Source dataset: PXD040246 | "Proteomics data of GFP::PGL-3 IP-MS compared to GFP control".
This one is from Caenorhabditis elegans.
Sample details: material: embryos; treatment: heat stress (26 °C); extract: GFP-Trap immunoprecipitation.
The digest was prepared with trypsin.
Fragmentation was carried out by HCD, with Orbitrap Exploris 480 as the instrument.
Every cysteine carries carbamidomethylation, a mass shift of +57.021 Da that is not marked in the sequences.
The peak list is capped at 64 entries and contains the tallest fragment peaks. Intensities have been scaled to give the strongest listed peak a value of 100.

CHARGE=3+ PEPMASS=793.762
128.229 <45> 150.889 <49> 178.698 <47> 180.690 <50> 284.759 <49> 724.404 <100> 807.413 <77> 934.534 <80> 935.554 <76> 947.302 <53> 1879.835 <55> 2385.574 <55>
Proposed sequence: [-17.0265]-QTRPNQVPNWLQPIPVPANAR (possible, 60%); anything else (possible, 40%)
Observed mass: 2378.264 Da
Marked peaks:
724.404,y7
934.534,y9
807.413,b7